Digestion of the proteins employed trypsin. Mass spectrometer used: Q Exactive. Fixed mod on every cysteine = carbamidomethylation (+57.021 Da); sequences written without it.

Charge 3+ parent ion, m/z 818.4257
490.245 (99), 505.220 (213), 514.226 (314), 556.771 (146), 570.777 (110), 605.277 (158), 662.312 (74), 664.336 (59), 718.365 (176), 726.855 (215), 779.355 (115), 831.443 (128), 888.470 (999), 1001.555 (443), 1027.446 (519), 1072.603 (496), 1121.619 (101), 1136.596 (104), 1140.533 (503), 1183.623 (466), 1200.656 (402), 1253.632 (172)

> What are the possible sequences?
FSSDKVDTM(ox)IIQAIGLLDDLDK, 99%

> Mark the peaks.
490.245 y4; 605.277 y5; 718.365 y6; 831.443 y7; 888.470 y8; 1001.555 y9; 1072.603 y10; 1200.656 y11; 664.336 b6; 779.355 b7; 1027.446 b9; 514.226 b9 2+; 1140.533 b10; 570.777 b10 2+; 1253.632 b11; 726.855 b13 2+; 1183.623 y11-NH3; 505.220 b9-H2O 2+